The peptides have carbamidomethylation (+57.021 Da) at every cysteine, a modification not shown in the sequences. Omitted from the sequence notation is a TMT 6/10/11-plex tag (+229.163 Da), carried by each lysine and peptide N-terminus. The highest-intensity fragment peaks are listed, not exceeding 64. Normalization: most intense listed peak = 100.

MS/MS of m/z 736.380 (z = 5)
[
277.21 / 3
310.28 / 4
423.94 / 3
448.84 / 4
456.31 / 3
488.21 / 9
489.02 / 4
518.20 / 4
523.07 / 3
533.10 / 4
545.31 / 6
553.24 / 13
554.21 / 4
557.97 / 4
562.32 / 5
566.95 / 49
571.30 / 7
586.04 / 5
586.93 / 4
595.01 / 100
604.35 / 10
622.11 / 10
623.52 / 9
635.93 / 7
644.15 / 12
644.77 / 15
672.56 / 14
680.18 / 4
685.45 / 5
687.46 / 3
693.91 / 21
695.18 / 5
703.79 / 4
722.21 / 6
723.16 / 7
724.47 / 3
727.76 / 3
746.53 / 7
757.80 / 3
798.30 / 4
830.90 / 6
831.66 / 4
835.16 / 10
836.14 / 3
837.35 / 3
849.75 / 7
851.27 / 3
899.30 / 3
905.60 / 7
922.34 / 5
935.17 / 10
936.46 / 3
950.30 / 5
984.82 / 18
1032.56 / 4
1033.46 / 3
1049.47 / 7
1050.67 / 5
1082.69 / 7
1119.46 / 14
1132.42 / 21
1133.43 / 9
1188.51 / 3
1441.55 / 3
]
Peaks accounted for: y4 at 456.31, y5 at 553.24, y5^2 at 277.21, y8 at 922.34, y10 at 1132.42, y10^2 at 566.95, y11^2 at 623.52, y13 at 1441.55, y16^2 at 899.30, y17^2 at 935.17, y20^2 at 1082.69, b3 at 533.10, b4 at 604.35, b7^2 at 488.21, b9 at 1188.51, b9^2 at 595.01, b11^2 at 693.91, b19^2 at 1119.46, y6-H3PO4 at 622.11, y13-H3PO4^2 or y12^2 at 672.56, y7 or y15^2 at 835.16, y18^2 or y19-H3PO4^2 at 984.82, y5 iso1 at 554.21, y10 iso1 at 1133.43
Proposed peptide: ATMAQNENVVVQPVVAENIPVIPLSDS(+79.97)PPPSR
Probability: 90%
Runners-up: ATMAQNENVVVQPVVAENIPVIPLS(+79.97)DSPPPSR [5%]
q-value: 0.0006; Source protein: NK-tumor recognition protein (NKTR, P30414); Protein positions: 587-618; Taxon: Homo sapiens

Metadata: Organism of origin: Homo sapiens. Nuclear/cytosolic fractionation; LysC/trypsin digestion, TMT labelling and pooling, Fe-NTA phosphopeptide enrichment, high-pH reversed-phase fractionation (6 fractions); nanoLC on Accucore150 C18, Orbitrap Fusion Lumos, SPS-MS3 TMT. Experimental condition: strain: HEK293T; material: cells; extract: phosphopeptide enrichment (Fe-NTA); fraction: 6. Proteolytic enzyme: trypsin. Acquisition details: instrument Orbitrap Fusion Lumos, fragmentation CID. The fragment scans are low resolution (about ±0.5 m/z).